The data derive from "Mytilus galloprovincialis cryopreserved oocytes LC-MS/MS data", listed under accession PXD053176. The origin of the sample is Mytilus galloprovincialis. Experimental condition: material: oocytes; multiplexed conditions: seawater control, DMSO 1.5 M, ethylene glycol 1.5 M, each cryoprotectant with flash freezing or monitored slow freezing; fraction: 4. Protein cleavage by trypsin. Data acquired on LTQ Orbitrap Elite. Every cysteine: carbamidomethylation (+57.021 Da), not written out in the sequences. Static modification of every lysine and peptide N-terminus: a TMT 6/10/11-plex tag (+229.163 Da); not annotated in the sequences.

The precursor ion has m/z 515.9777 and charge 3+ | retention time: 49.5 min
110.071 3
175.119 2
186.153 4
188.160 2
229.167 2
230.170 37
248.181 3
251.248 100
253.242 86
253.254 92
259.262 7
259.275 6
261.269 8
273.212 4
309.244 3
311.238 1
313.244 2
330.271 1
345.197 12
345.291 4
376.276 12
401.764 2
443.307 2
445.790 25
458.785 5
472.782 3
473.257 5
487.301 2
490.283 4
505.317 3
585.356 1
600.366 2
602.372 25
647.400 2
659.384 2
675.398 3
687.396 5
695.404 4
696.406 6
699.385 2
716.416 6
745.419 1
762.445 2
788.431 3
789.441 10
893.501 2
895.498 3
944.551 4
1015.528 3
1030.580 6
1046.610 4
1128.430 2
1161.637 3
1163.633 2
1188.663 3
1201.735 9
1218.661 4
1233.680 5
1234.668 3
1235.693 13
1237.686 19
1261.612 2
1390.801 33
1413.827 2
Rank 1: DQKNPEK
Chance of being right: 90%
PTMs: only the fixed ones
Molecular formula: C59[13C]12H119N14[15N]3O20
Calculated mass: 1544.9131 Da
Explained intensity: 19%
Cleavages seen: 6 of 6
Taxon: Mytilus galloprovincialis
Observed mass: 1544.911 Da
Stretches of unproven order: none
Marked peaks: y1 376.276, y2 505.317, y3 602.372, y4 716.416, y6 1201.735, b1 345.197, b2 473.257, b4 944.551, b4++ 472.782, y4-NH3 699.385, cleaved tag 230.170